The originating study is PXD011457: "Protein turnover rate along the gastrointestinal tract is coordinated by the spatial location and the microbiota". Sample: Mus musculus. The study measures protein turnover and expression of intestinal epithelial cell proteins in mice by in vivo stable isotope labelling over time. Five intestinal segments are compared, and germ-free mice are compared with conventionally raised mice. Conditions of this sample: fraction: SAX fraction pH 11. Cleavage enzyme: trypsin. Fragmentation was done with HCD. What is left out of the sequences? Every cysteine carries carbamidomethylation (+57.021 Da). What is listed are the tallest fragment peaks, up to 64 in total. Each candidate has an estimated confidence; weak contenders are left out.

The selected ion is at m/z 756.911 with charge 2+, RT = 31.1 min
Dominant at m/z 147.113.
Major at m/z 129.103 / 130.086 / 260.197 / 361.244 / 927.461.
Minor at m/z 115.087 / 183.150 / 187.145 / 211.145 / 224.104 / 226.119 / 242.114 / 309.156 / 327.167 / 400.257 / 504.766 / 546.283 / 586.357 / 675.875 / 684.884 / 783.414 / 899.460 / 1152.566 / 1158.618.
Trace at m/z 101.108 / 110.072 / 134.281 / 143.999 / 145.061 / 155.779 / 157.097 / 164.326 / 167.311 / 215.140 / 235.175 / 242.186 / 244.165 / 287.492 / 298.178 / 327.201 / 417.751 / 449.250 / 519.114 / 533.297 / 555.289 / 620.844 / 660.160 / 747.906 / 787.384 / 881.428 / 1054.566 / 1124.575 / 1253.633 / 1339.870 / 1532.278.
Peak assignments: 147.11 [y1] | 129.10 [y1-H2O] | 130.09 [y1-NH3] | 260.20 [y2] | 927.46 [b9] | 361.24 [y3] | 183.15 [internal PL-CO] | 309.16 [internal PQT-H2O] | 684.88 [y12 2+] | 1158.62 [y10] | 226.12 [internal PQ] | 224.10 [b3-H2O] | 586.36 [y5] | 242.11 [b3] | 327.17 [internal PQT] | 211.15 [internal PL] | 187.15 [internal TL-CO] | 675.88 [y12-H2O 2+] | 298.18 [internal SPL] | 1253.63 [b12] | 1054.57 [y9-NH3] | 242.19 [y2-H2O] | 215.14 [internal TL] | 747.91 [precursor-H2O 2+] | 145.06 [b2] | 101.11 [immonium K]
Peptide call: GSPLSNRQSPQTLK
Confidence in the match: confident, 99%
Also possible: none close
Mods: none; Molecular formula: C63H109N21O22; Intensity explained: 69%; Species: Mus musculus; Residues whose order the peaks leave open: G1-S2, S5-S9, P10-Q11